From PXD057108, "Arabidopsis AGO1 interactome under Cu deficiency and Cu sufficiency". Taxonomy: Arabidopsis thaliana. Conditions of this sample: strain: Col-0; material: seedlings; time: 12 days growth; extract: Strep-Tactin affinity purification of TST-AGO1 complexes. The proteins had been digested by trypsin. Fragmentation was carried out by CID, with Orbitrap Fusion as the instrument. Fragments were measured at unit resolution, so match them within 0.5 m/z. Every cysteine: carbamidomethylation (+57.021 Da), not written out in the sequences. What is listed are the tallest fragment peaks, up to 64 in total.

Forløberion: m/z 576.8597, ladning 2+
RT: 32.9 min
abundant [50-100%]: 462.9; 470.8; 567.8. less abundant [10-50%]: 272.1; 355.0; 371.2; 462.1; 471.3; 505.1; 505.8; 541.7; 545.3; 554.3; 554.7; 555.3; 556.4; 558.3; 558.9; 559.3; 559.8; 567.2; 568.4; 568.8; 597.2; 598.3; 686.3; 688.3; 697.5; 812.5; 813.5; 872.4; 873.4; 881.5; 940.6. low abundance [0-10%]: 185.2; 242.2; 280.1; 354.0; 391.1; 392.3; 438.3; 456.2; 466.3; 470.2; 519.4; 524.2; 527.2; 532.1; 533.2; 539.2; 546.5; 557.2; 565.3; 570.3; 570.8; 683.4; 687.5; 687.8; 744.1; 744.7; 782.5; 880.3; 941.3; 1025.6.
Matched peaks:
- 272.1: y2 +PR
- 371.2: y3 +V
- 470.2: y4 +V
- 598.3: y5 +Q
- 697.5: y6 +V
- 812.5: y7 +D
- 940.6: y8 +K
- 470.8: y8²⁺
- 456.2: b4
- 555.3: b5 +V
- 683.4: b6 +Q
- 782.5: b7 +V
- 881.5: b8 +V
- 438.3: b4-H2O
- 185.2: a2
- 567.8: prec-H2O²⁺
- 556.4: b5+i
- 813.5: y7+i
Plausible peptides:
1) VIKDVQVVPR 99%
PTMs: none
Error: +1.9 ppm
Matched intensity: 40%
Observed mass: 1151.705 Da
Stretches of unproven order: V1-I2, P9-R10